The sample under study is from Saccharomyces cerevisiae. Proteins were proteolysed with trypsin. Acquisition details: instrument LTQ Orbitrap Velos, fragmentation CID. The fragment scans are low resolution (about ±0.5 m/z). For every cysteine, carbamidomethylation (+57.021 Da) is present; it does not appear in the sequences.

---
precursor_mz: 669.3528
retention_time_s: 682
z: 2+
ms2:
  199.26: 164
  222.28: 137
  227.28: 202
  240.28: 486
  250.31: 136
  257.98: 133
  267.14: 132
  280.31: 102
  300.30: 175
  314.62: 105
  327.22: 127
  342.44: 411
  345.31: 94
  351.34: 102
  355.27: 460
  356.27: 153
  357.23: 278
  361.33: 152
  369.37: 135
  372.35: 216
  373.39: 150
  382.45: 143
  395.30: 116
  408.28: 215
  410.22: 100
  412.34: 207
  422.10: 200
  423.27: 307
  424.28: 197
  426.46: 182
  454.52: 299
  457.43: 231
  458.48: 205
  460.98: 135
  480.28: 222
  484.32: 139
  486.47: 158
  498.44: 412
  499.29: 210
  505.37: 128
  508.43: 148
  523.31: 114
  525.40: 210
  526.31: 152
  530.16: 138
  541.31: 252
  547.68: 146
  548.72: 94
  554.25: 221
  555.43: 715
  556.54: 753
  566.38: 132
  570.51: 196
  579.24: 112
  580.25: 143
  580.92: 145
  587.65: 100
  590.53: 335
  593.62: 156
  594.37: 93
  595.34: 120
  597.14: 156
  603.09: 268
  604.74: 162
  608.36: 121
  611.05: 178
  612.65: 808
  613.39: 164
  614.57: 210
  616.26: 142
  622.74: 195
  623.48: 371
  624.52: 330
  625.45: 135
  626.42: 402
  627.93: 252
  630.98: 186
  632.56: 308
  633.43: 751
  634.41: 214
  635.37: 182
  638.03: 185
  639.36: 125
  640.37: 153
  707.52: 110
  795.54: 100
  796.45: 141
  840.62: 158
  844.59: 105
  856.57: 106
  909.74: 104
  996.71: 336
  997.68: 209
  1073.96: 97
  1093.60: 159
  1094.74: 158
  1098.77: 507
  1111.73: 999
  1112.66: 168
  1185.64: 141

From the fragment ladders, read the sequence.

In neutral form, the 2+ precursor at m/z 669.3528 has a mass of 1336.691 Da.

Start at 19.018 (water plus a proton) and follow the y series from the C-terminus:
y? 240.28: +221.26 = residues not identified by this step
y? 369.37: +129.09 = E
y? 498.44: +129.07 = E
y? 632.56: +134.12 = residues not identified by this step
y? 795.54: +162.98 = Y
y? 909.74: +114.20 = N
y? 996.71: +86.97 = S
y? 1111.73: +115.02 = D
Delta mass, final y ion to intact peptide (MH+): 225.97 = perhaps E + P, or L/I + L/I (order unknown)

The b series goes from the N-terminus, and its starting value is a proton (1.007):
b2 227.28: +226.27 = perhaps E + P, or L/I + L/I (order unknown)
b3 342.44: +115.16 = D
b? 840.62: +498.18 = residues not identified by this step
b? 1098.77: +258.15 = tentatively E + E
From the final b ion to the full peptide (MH+, water subtracted): 220.92 = residues not identified by this step

So far the sequence reads [226.27]DSNY[134.12]EE[221.26], with masses in place of the unread parts.

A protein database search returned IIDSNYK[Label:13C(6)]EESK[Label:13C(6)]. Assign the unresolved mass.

226.27 = II (calculated 226.168)
134.12 = K[Label:13C(6)] (calculated 134.115)
221.26 = SK[Label:13C(6)] (calculated 221.147)
Calculated mass 1336.691 Da; observed 1336.691 Da.

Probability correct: 99%
Matched peaks: a2 at 199.26 | y2-H2O at 222.28 | b2 at 227.28 | y2 at 240.28 | b3 at 342.44 | y3-H2O at 351.34 | y3 at 369.37 | y4 at 498.44 | b5-H2O at 525.40 | y9++ at 556.54 | y5-H2O at 614.57 | y5 at 632.56 | y6 at 795.54 | b7 at 840.62 | y7 at 909.74 | y8 at 996.71 | y8 M+1 at 997.68 | b9 at 1098.77 | y9 at 1111.73 | y9 M+1 at 1112.66